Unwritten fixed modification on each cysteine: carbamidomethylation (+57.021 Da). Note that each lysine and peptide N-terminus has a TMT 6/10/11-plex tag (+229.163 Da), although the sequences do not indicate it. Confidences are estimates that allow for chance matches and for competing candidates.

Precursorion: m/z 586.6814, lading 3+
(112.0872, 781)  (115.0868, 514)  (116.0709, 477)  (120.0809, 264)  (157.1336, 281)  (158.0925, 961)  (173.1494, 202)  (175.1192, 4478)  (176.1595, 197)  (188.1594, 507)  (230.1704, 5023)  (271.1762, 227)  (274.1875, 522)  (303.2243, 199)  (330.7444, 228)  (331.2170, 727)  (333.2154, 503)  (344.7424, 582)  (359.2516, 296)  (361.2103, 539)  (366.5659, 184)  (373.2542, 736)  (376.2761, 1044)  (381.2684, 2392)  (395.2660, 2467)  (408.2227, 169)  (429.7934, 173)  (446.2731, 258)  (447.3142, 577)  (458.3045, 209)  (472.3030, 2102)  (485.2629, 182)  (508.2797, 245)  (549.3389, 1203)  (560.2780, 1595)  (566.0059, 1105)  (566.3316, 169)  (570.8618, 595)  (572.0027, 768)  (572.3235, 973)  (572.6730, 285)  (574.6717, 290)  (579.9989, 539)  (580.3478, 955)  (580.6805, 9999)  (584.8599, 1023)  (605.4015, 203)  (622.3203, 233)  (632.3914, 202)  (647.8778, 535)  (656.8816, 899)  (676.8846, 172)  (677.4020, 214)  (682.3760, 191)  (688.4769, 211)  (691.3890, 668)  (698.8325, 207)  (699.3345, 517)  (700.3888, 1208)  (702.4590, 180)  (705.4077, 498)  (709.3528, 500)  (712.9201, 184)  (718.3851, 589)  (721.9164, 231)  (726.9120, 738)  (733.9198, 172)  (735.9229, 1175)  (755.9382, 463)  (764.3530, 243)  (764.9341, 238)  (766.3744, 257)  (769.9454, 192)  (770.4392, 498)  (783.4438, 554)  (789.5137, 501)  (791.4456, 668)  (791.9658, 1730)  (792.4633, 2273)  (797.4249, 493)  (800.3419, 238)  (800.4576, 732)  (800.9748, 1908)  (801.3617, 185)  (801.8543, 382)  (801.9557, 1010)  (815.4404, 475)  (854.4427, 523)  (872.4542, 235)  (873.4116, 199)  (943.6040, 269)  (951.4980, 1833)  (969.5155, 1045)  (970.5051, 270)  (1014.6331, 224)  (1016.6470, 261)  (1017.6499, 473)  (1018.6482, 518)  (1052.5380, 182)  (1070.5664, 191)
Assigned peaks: no assignments
Assignment: no reliable match

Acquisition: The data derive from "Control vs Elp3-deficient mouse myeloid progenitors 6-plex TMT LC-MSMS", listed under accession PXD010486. The sample under study is from Mus musculus. FACS-sorted Lin- Sca1- Kit+ cells; RIPA lysis, methanol-chloroform precipitation, TCEP/iodoacetamide, trypsin; TMT 6-plex labelling, offline C18 reversed-phase fractionation into 10 pools; nanoLC C18, Q Exactive Plus, top-20 DDA HCD. Sample details: material: bone marrow myeloid progenitor cells (Lineage- Sca1- Kit+); genotypes mixed: control (Elp3 floxed) and Elp3-deficient (Elp3 floxed vav-iCre), 3 each. Proteins were subjected to digestion with trypsin.